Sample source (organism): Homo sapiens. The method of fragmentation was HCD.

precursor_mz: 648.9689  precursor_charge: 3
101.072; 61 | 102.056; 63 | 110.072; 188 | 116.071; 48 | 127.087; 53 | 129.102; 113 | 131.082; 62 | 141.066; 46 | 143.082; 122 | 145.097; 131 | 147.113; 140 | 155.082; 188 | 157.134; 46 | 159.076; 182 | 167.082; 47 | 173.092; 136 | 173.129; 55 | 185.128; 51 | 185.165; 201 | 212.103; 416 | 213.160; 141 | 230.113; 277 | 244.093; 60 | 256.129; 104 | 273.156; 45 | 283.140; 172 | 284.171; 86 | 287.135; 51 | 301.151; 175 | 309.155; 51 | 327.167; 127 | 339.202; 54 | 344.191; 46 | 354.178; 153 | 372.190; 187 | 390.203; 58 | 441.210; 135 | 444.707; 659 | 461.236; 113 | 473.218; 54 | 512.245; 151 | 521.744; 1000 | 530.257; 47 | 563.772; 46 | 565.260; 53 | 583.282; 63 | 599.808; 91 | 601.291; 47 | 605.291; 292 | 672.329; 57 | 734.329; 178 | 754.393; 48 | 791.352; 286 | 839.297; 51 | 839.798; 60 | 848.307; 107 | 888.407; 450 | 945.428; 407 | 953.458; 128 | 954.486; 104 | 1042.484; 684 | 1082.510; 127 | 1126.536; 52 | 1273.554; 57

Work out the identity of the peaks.
y1+ 147.11, y4+ 390.20, y5+ 461.24, y7+ 605.29, y8+ 734.33, y9+ 791.35, y10+ 888.41, y10++ 444.71, y11+ 945.43, y11++ 473.22, y12+ 1042.48, y12++ 521.74, y13++ 565.26, b2+ 159.08, b3+ 230.11, b4+ 301.15, b5+ 372.19, b7+ 530.26, b8+ 601.29, b9+ 672.33, y1-H2O+ 129.10, b2-H2O+ 141.07, b3-H2O+ 212.10, b4-H2O+ 283.14, b5-H2O+ 354.18, b7-H2O+ 512.25, b8-H2O+ 583.28, a2+ 131.08, a4+ 273.16, a5+ 344.19, internal PG-CO 127.09, internal AA 143.08, internal PG 155.08, internal GEG 244.09, internal AASG 287.14, internal PGPG 309.16, imm E 102.06

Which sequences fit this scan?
{"ASAAAASAASGSPGPGEGSAGGEK": 0.99}

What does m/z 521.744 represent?
Ion y12++ is the peak at m/z 521.744: the last 12 residues (PGPGEGSAGGEK), charge 2+.